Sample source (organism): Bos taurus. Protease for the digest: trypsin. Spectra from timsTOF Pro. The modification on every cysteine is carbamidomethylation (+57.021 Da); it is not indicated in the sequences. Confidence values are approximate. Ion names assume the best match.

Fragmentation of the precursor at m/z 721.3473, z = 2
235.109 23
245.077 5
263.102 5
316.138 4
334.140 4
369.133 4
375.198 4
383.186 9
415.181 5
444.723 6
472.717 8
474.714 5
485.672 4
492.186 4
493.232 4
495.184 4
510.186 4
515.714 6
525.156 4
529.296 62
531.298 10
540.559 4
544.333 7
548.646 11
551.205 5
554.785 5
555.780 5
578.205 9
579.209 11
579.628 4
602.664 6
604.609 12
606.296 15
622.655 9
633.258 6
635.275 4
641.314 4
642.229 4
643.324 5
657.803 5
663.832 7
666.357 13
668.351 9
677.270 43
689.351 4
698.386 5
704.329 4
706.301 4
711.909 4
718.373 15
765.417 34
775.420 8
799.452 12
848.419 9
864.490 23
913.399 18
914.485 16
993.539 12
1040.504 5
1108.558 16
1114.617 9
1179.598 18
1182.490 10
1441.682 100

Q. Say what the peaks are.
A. 235.109 [a2] | 245.077 [internal DE] | 263.102 [b2] | 334.140 [b3] | 415.181 [internal ADEV] | 529.296 [y5] | 554.785 [y10++] | 578.205 [b5] | 663.832 [y12++] | 666.357 [y6] | 677.270 [b6] | 765.417 [y7] | 864.490 [y8] | 913.399 [b8] | 993.539 [y9] | 1108.558 [y10] | 1179.598 [y11] | 1182.490 [b11] | 1441.682 [p]

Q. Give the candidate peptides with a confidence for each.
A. DFADEVVHPGDLK
Confidence: very high

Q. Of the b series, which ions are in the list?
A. b2, b3, b5, b6, b8 and b11.

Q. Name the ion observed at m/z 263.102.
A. m/z 263.102 is labelled b2, which refers to the first 2 residues (DF), charge 1+.

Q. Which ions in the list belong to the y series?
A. y5, y6, y7, y8, y9, y10, y11 and y12.